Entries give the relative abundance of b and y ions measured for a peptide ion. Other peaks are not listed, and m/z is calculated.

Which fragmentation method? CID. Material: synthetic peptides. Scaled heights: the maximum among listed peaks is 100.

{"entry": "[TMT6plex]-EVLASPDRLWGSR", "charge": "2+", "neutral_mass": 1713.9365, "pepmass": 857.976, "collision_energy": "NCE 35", "mz": [319.172, 359.213, 387.722, 458.281, 505.252, 549.311, 571.365, 572.797, 618.336, 629.339, 642.402, 678.873, 698.893, 727.404, 729.434, 770.920, 774.437, 826.487, 941.514, 986.517, 1073.549, 1097.615, 1144.586, 1210.699, 1257.670, 1356.738, 1396.779, 1540.832], "rel": [1, 7, 2, 11, 5, 1, 12, 4, 14, 3, 11, 33, 2, 3, 15, 15, 36, 100, 38, 2, 3, 3, 2, 2, 2, 3, 2, 6], "annotation": ["y3", "b1", "y6 2+", "b2", "y4", "b8 2+", "b3", "y10 2+", "y5", "y11 2+", "b4", "y12 2+", "b10 2+", "b11 2+", "b5", "b12 2+", "y6", "b6", "b7", "y8", "y9", "b8", "y10", "b9", "y11", "y12", "b10", "b12"]}

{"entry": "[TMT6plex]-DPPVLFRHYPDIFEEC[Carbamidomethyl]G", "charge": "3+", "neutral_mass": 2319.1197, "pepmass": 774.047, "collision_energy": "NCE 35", "mz": [236.070, 345.197, 365.113, 494.155, 527.816, 539.303, 596.345, 633.758, 638.371, 641.224, 677.877, 711.809, 726.404, 751.455, 754.308, 783.917, 785.343, 840.459, 841.885, 891.419, 898.524, 913.993, 966.387, 978.514, 988.472, 1043.036, 1054.625, 1129.451, 1266.510, 1354.747], "rel": [9, 51, 5, 3, 13, 3, 15, 1, 4, 15, 59, 4, 5, 7, 17, 37, 7, 77, 27, 4, 3, 69, 27, 69, 31, 100, 1, 5, 1, 1], "annotation": ["y2", "b1", "y3", "y4", "b7 2+", "b3", "b8 2+", "y10 2+", "b4", "y5", "b9 2+", "y11 2+", "b10 2+", "b5", "y6", "b11 2+", "y12 2+", "b12 2+", "y13 2+", "y14 2+", "b6", "b13 2+", "y8", "b14 2+", "y16 2+", "b15 2+", "b7", "y9", "y10", "b9"]}

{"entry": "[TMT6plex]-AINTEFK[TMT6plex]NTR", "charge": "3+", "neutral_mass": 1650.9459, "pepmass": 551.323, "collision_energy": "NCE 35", "mz": [175.119, 276.167, 301.207, 374.237, 390.210, 414.291, 447.772, 512.293, 528.334, 562.817, 619.838, 629.382, 631.879, 676.380, 688.901, 739.424, 747.467, 758.425, 894.536, 905.493], "rel": [11, 4, 8, 4, 1, 11, 48, 10, 27, 4, 13, 8, 18, 28, 28, 45, 100, 28, 1, 1], "annotation": ["y1", "y2", "b1", "y4 2+", "y3", "b2", "y5 2+", "y6 2+", "b3", "y7 2+", "y8 2+", "b4", "b7 2+", "y9 2+", "b8 2+", "b9 2+", "y4", "b5", "y5", "b6"]}

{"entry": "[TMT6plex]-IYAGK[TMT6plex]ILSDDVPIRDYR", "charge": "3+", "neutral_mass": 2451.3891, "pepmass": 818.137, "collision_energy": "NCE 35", "mz": [338.182, 343.254, 459.761, 517.275, 552.863, 609.310, 710.434, 731.388, 767.948, 918.516, 938.528, 1000.601, 1033.542, 1055.578, 1058.114, 1139.646, 1148.569, 1419.861, 1534.888], "rel": [21, 4, 4, 2, 2, 1, 8, 5, 19, 3, 1, 2, 4, 2, 100, 3, 5, 4, 4], "annotation": ["y2", "b1", "y7 2+", "y8 2+", "b6 2+", "y4", "b9 2+", "y12 2+", "b10 2+", "y7", "y14 2+", "b14 2+", "y8", "y16 2+", "b15 2+", "b16 2+", "y9", "b9", "b10"]}

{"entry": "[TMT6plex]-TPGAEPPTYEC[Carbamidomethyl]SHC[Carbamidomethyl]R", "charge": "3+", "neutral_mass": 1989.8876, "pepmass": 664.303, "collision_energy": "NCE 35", "mz": [331.218, 335.150, 360.139, 424.661, 472.209, 485.292, 506.192, 556.329, 559.241, 605.242, 653.769, 685.372, 719.271, 782.425, 828.880, 830.846, 848.314, 908.895, 980.525, 1011.377, 1112.425, 1143.588, 1209.478, 1272.631, 1306.530], "rel": [10, 5, 3, 1, 4, 5, 6, 15, 6, 10, 71, 100, 11, 3, 3, 6, 10, 3, 3, 7, 4, 1, 10, 1, 3], "annotation": ["b1", "y2", "y5 2+", "y6 2+", "y3", "b3", "y7 2+", "b4", "y4", "y9 2+", "y10 2+", "b5", "y5", "b6", "b13 2+", "y14 2+", "y6", "b14 2+", "b8", "y7", "y8", "b9", "y9", "b10", "y10"]}

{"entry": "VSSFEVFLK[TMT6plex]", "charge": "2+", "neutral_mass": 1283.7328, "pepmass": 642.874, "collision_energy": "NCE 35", "mz": [376.276, 421.208, 432.773, 489.360, 506.307, 550.251, 593.339, 636.428, 649.319, 735.497, 796.388, 864.539, 909.472, 1011.608, 1098.640], "rel": [100, 1, 5, 76, 3, 21, 15, 62, 4, 40, 19, 14, 21, 2, 1], "annotation": ["y1", "b4", "y5 2+", "y2", "y6 2+", "b5", "y8 2+", "y3", "b6", "y4", "b7", "y5", "b8", "y6", "y7"]}

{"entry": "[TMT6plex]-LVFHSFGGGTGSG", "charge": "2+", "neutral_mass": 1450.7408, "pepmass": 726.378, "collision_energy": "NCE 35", "mz": [321.140, 343.254, 378.162, 435.183, 442.323, 480.779, 492.205, 509.290, 537.800, 555.254, 566.311, 589.391, 616.835, 639.273, 645.346, 688.862, 813.482, 863.364, 960.550, 1010.433, 1017.572, 1074.593, 1109.501, 1131.615], "rel": [1, 18, 4, 4, 31, 8, 16, 29, 39, 1, 46, 71, 56, 26, 70, 100, 50, 12, 38, 10, 27, 12, 6, 9], "annotation": ["y4", "b1", "y5", "y6", "b2", "b6 2+", "y7", "b7 2+", "b8 2+", "y12 2+", "b9 2+", "b3", "b10 2+", "y8", "b11 2+", "b12 2+", "b5", "y10", "b6", "y11", "b7", "b8", "y12", "b9"]}

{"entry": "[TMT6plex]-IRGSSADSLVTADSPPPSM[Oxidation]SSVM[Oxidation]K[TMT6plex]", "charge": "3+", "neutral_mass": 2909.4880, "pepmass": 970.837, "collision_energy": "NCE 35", "mz": [376.276, 458.756, 502.272, 523.311, 558.814, 564.286, 608.348, 612.812, 622.380, 658.872, 661.338, 694.391, 704.854, 709.412, 751.904, 795.420, 796.444, 797.886, 801.478, 843.947, 848.410, 892.473, 897.944, 916.505, 940.999, 943.479, 954.486, 984.515, 1003.537, 1030.511, 1058.033, 1101.549, 1116.621, 1127.564, 1145.065, 1194.599, 1206.577, 1215.689, 1224.617, 1268.117, 1284.628, 1316.737, 1321.669, 1387.774, 1408.701, 1502.801, 1523.728, 1589.833, 1686.886, 1695.813, 1994.998], "rel": [3, 20, 3, 3, 8, 3, 11, 13, 1, 7, 100, 7, 7, 2, 91, 40, 26, 2, 1, 24, 2, 4, 1, 9, 2, 33, 3, 2, 2, 1, 3, 2, 6, 8, 2, 4, 1, 9, 27, 1, 2, 3, 27, 4, 22, 12, 4, 49, 1, 2, 2], "annotation": ["y1", "b7 2+", "b8 2+", "y2", "b9 2+", "y8 2+", "b10 2+", "y9 2+", "y3", "b11 2+", "y10 2+", "b12 2+", "y11 2+", "y4", "b13 2+", "b14 2+", "y5", "y13 2+", "b6", "b15 2+", "y14 2+", "b16 2+", "y15 2+", "b7", "b17 2+", "y6", "y16 2+", "b18 2+", "b8", "y7", "b19 2+", "b20 2+", "b9", "y8", "b21 2+", "b22 2+", "y22 2+", "b10", "y9", "b23 2+", "y23 2+", "b11", "y10", "b12", "y11", "b13", "y12", "b14", "b15", "y14", "y17"]}

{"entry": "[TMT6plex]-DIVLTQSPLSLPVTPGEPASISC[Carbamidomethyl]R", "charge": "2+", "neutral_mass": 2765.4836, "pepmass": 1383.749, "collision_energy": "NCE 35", "mz": [458.281, 535.266, 557.350, 622.298, 670.434, 771.481, 790.388, 899.540, 919.430, 976.452, 986.572, 1073.504, 1083.625, 1174.552, 1196.709, 1273.620, 1283.741, 1370.673, 1396.825, 1483.757, 1493.878, 1570.789, 1592.946, 1683.873, 1693.994, 1780.926, 1867.958, 1977.111, 1996.017], "rel": [13, 2, 31, 4, 36, 21, 44, 35, 2, 5, 70, 100, 3, 42, 29, 4, 25, 71, 18, 16, 2, 17, 17, 3, 18, 49, 23, 7, 6], "annotation": ["b2", "y4", "b3", "y5", "b4", "b5", "y7", "b6", "y8", "y9", "b7", "y10", "b8", "y11", "b9", "y12", "b10", "y13", "b11", "y14", "b12", "y15", "b13", "y16", "b14", "y17", "y18", "b17", "y19"]}

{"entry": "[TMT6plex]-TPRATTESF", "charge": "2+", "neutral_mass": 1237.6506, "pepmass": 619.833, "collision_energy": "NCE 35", "mz": [253.118, 331.218, 378.732, 382.161, 406.201, 428.271, 429.256, 454.727, 483.209, 493.777, 537.293, 584.256, 655.293, 756.457, 811.394, 857.504, 908.447, 986.547, 1073.579], "rel": [10, 19, 4, 1, 2, 1, 8, 6, 1, 100, 43, 7, 2, 2, 1, 2, 48, 9, 4], "annotation": ["y2", "b1", "b5 2+", "y3", "y7 2+", "b2", "b6 2+", "y8 2+", "y4", "b7 2+", "b8 2+", "y5", "y6", "b5", "y7", "b6", "y8", "b7", "b8"]}

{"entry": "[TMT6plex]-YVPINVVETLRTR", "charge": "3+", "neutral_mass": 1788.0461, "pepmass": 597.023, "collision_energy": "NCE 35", "mz": [175.119, 276.167, 323.703, 388.225, 393.234, 432.268, 437.759, 487.293, 492.302, 544.315, 545.352, 589.355, 646.399, 649.383, 698.917, 702.439, 757.451, 775.442, 807.974, 816.482, 874.510, 915.550, 973.579, 1014.619, 1143.661], "rel": [2, 5, 19, 2, 12, 2, 6, 5, 42, 7, 4, 5, 7, 30, 17, 15, 16, 12, 22, 100, 7, 10, 1, 2, 4], "annotation": ["y1", "y2", "y5 2+", "y6 2+", "b1", "y3", "y7 2+", "y8 2+", "b2", "y9 2+", "y4", "b3", "y5", "y11 2+", "y12 2+", "b4", "b11 2+", "y6", "b12 2+", "b5", "y7", "b6", "y8", "b7", "b8"]}

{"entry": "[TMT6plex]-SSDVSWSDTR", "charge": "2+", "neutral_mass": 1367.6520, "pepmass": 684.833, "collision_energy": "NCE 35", "mz": [276.167, 317.202, 404.234, 519.261, 618.330, 664.305, 705.362, 751.337, 850.405, 891.441, 965.432, 978.473, 1052.464, 1093.500, 1194.548], "rel": [50, 2, 1, 32, 7, 2, 6, 3, 27, 5, 1, 3, 3, 100, 3], "annotation": ["y2", "b1", "b2", "b3", "b4", "y5", "b5", "y6", "y7", "b6", "y8", "b7", "y9", "b8", "b9"]}

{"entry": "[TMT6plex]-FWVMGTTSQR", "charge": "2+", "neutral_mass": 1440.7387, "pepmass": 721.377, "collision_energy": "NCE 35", "mz": [303.178, 377.239, 390.210, 390.687, 440.221, 491.257, 533.261, 563.318, 592.305, 649.326, 662.386, 780.367, 793.427, 850.448, 879.435, 951.496, 1052.544, 1065.515, 1139.576, 1267.634], "rel": [3, 75, 6, 1, 1, 10, 2, 73, 8, 48, 80, 81, 51, 21, 70, 25, 14, 100, 8, 16], "annotation": ["y2", "b1", "y3", "y7 2+", "y8 2+", "y4", "y9 2+", "b2", "y5", "y6", "b3", "y7", "b4", "b5", "y8", "b6", "b7", "y9", "b8", "b9"]}

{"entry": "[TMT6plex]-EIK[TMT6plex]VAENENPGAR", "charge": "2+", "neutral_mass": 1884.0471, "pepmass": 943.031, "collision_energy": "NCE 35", "mz": [303.178, 359.213, 400.230, 472.297, 479.223, 514.273, 528.757, 564.855, 621.877, 643.316, 686.398, 707.386, 743.419, 757.359, 763.928, 791.946, 820.456, 829.555, 855.975, 886.401, 928.623, 957.438, 999.660, 1056.507, 1128.703, 1242.746, 1371.788, 1413.765, 1485.831, 1526.849, 1639.906, 1710.943], "rel": [1, 19, 22, 14, 2, 55, 3, 1, 13, 8, 7, 10, 18, 56, 100, 2, 17, 46, 44, 23, 31, 28, 20, 29, 50, 15, 60, 26, 70, 15, 3, 33], "annotation": ["y3", "b1", "y4", "b2", "y9 2+", "y5", "y10 2+", "b6 2+", "b7 2+", "y6", "b8 2+", "y11 2+", "b9 2+", "y7", "y12 2+", "b10 2+", "b11 2+", "b3", "b12 2+", "y8", "b4", "y9", "b5", "y10", "b6", "b7", "b8", "y11", "b9", "y12", "b11", "b12"]}